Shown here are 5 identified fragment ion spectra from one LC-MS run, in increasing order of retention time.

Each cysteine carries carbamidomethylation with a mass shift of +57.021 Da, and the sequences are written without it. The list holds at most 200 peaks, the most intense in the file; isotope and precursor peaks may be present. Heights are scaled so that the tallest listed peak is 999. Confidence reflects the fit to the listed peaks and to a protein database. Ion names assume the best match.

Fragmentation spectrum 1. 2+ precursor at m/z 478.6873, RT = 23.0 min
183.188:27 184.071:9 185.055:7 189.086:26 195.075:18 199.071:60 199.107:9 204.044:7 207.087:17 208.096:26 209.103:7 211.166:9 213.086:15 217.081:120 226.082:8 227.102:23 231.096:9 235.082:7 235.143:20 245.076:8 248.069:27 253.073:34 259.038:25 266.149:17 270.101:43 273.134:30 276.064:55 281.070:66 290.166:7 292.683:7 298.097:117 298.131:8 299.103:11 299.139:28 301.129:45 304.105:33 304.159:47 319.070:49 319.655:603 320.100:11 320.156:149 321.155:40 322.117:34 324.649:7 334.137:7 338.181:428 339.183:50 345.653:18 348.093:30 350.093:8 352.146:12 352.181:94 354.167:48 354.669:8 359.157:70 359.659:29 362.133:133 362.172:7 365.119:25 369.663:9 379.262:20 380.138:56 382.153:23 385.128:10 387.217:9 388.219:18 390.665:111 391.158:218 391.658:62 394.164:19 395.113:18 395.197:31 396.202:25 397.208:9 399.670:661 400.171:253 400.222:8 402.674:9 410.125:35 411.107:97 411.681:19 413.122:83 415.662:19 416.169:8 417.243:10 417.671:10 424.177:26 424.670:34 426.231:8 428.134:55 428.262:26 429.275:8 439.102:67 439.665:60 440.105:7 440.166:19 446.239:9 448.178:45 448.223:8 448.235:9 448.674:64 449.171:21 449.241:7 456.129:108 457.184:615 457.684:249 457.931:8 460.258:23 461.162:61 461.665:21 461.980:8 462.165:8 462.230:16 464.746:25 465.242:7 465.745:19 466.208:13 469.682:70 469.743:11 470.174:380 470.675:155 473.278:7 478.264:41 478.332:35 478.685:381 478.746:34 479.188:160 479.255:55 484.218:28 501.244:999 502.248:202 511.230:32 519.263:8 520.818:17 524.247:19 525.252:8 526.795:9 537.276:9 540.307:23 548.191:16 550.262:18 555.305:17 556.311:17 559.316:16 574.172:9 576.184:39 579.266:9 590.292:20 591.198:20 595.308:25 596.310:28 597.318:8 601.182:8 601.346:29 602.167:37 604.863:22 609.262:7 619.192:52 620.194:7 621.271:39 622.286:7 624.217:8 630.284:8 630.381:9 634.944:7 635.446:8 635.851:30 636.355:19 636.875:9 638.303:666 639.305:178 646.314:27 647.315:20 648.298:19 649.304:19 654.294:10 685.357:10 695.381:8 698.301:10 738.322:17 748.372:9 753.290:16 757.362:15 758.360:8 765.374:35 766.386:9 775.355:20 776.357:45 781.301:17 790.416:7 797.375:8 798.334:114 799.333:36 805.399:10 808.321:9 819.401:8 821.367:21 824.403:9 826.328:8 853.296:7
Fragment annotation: 338.181: y2; 501.244: y3; 638.303: y4; 319.655: y4++; 798.334: y5; 399.670: y5++; 319.070: b2; 456.129: b3; 619.192: b4; 321.155: y2-NH3; 484.218: y3-NH3; 621.271: y4-NH3; 781.301: y5-NH3; 391.158: y5-NH3++; 601.182: b4-H2O; 428.134: a3; 591.198: a4; 469.682: p-H2O++; 470.174: p-NH3++; 478.685: p++; 270.101: internal CH-CO; 273.134: internal HY-CO; 298.097: internal CH; 301.129: internal HY; 461.162: internal CHY; 299.103: internal CH isotope; 320.156: y4++ isotope; 339.183: y2 isotope; 391.658: y5-NH3++ isotope; 400.171: y5++ isotope; 462.165: internal CHY isotope; 470.675: p-NH3++ isotope; 479.188: p++ isotope; 502.248: y3 isotope; 620.194: b4 isotope; 639.305: y4 isotope; 799.333: y5 isotope
Possible peptides: {"(carb)-DCHYYR": "probable, 90%"}
PTMs: carbamylation on the N-terminus

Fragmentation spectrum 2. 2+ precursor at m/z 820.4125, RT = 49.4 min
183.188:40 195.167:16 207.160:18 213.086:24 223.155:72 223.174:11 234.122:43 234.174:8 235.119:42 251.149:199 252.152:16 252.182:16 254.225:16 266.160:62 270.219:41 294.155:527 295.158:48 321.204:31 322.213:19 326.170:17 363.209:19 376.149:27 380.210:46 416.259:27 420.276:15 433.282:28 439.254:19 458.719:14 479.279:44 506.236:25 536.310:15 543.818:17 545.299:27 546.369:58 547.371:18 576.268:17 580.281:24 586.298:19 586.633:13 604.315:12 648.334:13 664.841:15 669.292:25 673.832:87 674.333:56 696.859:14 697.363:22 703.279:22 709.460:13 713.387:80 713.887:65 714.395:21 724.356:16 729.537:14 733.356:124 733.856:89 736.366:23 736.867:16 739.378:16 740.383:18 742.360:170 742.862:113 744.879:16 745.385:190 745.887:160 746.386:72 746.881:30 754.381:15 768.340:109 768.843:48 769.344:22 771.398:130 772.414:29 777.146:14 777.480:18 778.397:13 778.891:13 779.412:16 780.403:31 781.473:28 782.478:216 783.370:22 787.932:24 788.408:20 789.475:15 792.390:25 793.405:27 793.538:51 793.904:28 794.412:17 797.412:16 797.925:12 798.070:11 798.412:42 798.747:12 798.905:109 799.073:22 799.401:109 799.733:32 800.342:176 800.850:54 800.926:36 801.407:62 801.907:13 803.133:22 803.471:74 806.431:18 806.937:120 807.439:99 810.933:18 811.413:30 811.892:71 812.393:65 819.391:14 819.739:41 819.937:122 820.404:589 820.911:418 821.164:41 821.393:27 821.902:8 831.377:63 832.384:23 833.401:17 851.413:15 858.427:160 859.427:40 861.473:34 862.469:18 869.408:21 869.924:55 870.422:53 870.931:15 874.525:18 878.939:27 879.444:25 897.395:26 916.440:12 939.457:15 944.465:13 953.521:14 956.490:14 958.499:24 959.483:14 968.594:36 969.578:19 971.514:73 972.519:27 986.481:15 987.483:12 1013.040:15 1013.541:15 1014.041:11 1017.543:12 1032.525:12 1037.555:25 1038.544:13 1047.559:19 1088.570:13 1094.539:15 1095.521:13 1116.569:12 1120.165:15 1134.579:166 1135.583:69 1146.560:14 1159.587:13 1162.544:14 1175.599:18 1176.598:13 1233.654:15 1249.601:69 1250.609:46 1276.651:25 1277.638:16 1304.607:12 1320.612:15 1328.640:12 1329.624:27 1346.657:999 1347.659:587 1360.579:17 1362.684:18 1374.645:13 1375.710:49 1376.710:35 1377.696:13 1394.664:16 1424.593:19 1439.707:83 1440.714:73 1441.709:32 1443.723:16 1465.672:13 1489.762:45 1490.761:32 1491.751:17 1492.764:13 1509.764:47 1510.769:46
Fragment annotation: 416.259: y3; 545.299: y4; 771.398: y6; 858.427: y7; 971.514: y8; 1134.579: y9; 1249.601: y10; 1346.657: y11; 673.832: y11++; 742.360: y12++; 294.155: b2; 506.236: b4; 669.292: b5; 869.408: b7; 1095.521: b9; 1465.672: b12; 733.356: b12++; 754.381: y6-NH3; 1116.569: y9-H2O; 1328.640: y11-H2O; 1329.624: y11-NH3; 851.413: b7-H2O; 266.160: a2; 363.209: a3; 811.892: p-NH3++; 820.404: p++; 213.086: internal PD; 235.119: internal HP; 376.149: internal PDY; 576.268: internal PDYLS; 295.158: b2 isotope; 674.333: y11++ isotope; 733.856: b12++ isotope; 742.862: y12++ isotope; 812.393: p-NH3++ isotope; 820.911: p++ isotope; 859.427: y7 isotope; 972.519: y8 isotope; 1135.583: y9 isotope; 1250.609: y10 isotope; 1347.659: y11 isotope
Possible peptides: {"(carb)-LHPDYLSPEEIQR": "probable, 90%"}
PTMs: carbamylation on the N-terminus

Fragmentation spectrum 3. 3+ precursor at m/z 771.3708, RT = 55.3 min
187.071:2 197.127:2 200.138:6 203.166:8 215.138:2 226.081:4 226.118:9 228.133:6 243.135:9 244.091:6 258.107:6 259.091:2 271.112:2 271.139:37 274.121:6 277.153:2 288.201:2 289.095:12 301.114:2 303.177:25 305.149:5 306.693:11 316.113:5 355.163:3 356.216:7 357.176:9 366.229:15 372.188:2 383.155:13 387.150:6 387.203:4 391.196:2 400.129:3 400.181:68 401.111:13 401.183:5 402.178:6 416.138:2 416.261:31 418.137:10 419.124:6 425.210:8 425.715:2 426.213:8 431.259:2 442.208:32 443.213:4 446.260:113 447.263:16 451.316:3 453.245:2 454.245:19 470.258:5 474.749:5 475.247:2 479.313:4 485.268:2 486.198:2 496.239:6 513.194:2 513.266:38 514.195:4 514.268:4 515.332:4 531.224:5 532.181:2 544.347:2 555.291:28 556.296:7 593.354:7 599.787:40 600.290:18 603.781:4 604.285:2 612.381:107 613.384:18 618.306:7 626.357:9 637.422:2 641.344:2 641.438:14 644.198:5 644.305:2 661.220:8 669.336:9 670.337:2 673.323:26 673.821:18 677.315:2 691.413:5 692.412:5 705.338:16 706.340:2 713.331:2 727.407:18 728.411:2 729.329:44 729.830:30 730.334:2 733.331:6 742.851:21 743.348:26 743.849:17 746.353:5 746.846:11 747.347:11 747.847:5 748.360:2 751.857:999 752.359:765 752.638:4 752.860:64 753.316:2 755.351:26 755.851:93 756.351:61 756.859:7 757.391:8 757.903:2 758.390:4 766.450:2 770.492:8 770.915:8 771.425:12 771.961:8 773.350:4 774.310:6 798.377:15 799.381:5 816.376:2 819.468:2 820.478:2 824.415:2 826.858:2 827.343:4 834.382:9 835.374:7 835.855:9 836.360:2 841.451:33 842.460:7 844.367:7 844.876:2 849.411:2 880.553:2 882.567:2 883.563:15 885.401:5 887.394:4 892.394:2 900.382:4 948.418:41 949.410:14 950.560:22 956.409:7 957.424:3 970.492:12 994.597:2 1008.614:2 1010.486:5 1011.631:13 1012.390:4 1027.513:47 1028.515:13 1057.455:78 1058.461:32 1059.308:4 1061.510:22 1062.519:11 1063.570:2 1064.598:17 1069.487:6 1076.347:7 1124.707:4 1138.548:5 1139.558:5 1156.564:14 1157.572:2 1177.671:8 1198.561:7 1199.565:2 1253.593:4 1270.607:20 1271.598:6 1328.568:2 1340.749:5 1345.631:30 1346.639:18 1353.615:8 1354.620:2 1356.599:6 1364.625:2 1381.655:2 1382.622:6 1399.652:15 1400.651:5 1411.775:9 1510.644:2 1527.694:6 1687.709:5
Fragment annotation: 303.177: y2; 416.261: y3; 515.332: y4; 612.381: y5; 306.693: y5++; 727.407: y6; 841.451: y7; 970.492: y8; 1027.513: y9; 1156.564: y10; 1270.607: y11; 1399.652: y12; 1527.694: y13; 844.367: y14++; 1010.486: y9-NH3; 1138.548: y10-H2O; 1382.622: y12-NH3; 755.351: y13-H2O++; 835.855: y14-NH3++; 892.394: y15-NH3++; 613.384: y5 isotope; 728.411: y6 isotope; 836.360: y14-NH3++ isotope; 842.460: y7 isotope; 844.876: y14++ isotope; 1028.515: y9 isotope; 1139.558: y10-H2O isotope; 1157.572: y10 isotope; 1400.651: y12 isotope
Possible peptides: {"(ac)-NIELICQENEGENDPVLQR": "probable, 90%"}
PTMs: acetylation on the N-terminus

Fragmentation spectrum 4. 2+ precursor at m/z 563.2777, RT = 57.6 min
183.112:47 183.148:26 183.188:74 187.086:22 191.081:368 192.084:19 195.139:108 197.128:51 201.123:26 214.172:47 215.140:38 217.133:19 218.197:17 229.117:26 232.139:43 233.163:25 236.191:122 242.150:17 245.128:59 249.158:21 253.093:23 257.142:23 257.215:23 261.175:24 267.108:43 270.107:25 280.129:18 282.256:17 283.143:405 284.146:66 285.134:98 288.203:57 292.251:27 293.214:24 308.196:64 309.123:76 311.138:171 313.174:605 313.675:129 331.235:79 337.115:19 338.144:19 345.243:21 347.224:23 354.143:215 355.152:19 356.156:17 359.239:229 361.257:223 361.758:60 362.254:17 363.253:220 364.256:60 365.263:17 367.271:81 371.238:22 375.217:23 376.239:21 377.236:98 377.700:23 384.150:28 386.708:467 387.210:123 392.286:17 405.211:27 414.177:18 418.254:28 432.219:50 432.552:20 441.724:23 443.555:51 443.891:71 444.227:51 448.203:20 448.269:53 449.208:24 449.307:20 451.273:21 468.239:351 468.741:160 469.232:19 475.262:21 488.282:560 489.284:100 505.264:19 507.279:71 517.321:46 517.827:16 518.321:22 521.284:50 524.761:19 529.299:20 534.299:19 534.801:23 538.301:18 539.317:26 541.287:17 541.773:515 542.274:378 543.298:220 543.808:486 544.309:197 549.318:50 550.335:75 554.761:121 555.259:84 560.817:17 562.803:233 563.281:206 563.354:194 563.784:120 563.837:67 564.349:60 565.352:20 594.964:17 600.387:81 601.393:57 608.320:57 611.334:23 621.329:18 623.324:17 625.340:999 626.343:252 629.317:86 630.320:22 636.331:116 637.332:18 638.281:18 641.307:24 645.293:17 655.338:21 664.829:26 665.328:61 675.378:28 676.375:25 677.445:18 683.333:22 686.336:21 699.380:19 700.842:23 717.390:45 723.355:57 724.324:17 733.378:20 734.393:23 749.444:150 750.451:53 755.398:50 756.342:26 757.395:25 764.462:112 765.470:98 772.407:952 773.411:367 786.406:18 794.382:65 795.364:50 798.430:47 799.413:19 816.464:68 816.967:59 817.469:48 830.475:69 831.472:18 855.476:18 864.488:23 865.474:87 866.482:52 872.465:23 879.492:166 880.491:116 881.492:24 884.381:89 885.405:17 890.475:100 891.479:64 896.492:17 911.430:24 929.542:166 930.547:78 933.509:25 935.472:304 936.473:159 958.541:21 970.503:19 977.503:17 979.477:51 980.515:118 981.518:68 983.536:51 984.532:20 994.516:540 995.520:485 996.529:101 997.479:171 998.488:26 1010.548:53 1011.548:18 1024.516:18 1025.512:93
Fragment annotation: 288.203: y2; 359.239: y3; 488.282: y4; 625.340: y5; 313.174: y5++; 772.407: y6; 386.708: y6++; 935.472: y7; 468.239: y7++; 191.081: b1; 354.143: b2; 377.700: y6-H2O++; 554.761: p-NH3++; 267.108: internal HE; 283.143: internal YF-CO; 285.134: internal FH; 311.138: internal YF; 338.144: internal HEA; 414.177: internal FHE; 192.084: b1 isotope; 284.146: internal YF-CO isotope; 313.675: y5++ isotope; 387.210: y6++ isotope; 468.741: y7++ isotope; 489.284: y4 isotope; 555.259: p-NH3++ isotope; 626.343: y5 isotope; 773.411: y6 isotope; 936.473: y7 isotope
Possible peptides: {"(carb)-FYFHEALR": "confident, 99%"}
PTMs: carbamylation on the N-terminus

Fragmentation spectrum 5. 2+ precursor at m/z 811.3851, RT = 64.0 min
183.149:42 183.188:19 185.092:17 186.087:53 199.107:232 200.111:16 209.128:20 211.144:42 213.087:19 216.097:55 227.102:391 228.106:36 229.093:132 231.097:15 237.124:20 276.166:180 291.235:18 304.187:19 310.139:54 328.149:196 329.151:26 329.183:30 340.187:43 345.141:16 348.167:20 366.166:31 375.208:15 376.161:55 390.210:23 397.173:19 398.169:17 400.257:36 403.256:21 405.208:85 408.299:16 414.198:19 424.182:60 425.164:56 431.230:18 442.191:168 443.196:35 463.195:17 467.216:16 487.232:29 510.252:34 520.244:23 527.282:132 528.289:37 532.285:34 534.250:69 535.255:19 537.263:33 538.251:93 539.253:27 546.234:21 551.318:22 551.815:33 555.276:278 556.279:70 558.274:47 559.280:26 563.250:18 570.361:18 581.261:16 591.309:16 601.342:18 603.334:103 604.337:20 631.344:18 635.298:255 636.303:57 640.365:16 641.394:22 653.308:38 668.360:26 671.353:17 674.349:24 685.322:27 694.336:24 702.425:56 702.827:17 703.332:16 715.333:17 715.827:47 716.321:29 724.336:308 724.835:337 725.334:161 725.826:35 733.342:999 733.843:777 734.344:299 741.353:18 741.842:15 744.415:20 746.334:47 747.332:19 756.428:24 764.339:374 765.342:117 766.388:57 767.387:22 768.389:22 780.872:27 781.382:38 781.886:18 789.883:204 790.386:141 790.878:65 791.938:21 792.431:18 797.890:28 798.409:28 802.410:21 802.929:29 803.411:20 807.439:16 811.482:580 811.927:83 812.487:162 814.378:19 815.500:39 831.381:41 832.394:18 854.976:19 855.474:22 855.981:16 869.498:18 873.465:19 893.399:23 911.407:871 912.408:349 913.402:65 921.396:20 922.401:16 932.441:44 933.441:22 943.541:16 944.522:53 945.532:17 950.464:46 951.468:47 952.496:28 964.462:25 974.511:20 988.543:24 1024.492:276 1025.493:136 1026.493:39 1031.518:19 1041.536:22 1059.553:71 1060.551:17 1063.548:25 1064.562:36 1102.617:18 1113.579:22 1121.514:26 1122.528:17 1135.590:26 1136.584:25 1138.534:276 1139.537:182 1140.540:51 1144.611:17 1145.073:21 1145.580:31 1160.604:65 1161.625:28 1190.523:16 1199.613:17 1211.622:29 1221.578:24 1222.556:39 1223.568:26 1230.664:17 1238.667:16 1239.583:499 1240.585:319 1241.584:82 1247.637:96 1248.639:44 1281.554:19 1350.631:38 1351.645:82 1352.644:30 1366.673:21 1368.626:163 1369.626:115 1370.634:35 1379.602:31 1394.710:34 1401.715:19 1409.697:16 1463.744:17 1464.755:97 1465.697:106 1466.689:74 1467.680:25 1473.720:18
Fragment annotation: 276.166: y2; 405.208: y3; 534.250: y4; 635.298: y5; 764.339: y6; 911.407: y7; 1024.492: y8; 1138.534: y9; 1239.583: y10; 1368.626: y11; 733.342: y12++; 746.334: y6-H2O; 893.399: y7-H2O; 1121.514: y9-NH3; 1221.578: y10-H2O; 1222.556: y10-NH3; 724.336: y12-H2O++; 724.835: y12-NH3++; 694.336: b6-NH3; 199.107: internal PE-CO; 213.087: internal ET-H2O; 216.097: internal TN; 227.102: internal PE; 231.097: internal ET; 310.139: internal PET-H2O; 328.149: internal PET; 329.183: internal TNL; 345.141: internal ETN; 442.191: internal PETN; 555.276: internal PETNL; 200.111: internal PE-CO isotope; 228.106: internal PE isotope; 329.151: internal PET isotope; 443.196: internal PETN isotope; 535.255: y4 isotope; 556.279: internal PETNL isotope; 636.303: y5 isotope; 725.334: y12-NH3++ isotope; 733.843: y12++ isotope; 734.344: y12++ 2nd isotope; 747.332: y6-H2O isotope; 765.342: y6 isotope; 912.408: y7 isotope; 1025.493: y8 isotope; 1026.493: y8 2nd isotope; 1139.537: y9 isotope; 1140.540: y9 2nd isotope; 1223.568: y10-NH3 isotope; 1240.585: y10 isotope; 1241.584: y10 2nd isotope; 1369.626: y11 isotope; 1370.634: y11 2nd isotope
Possible peptides: {"(carb)-LPETNLFETEETR": "confident, 99%"}
PTMs: carbamylation on the N-terminus

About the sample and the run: Derived from Homo sapiens. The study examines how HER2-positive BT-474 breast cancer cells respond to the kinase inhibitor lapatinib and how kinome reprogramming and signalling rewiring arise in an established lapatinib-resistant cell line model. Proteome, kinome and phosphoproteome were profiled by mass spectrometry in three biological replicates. Conditions of this sample: strain: BT-474; material: cultured breast cancer cells; extract: full proteome, hydrophilic strong anion exchange fractionation; fraction: 18. Enzymatic digestion was performed using trypsin. The experiment used HCD for fragmentation.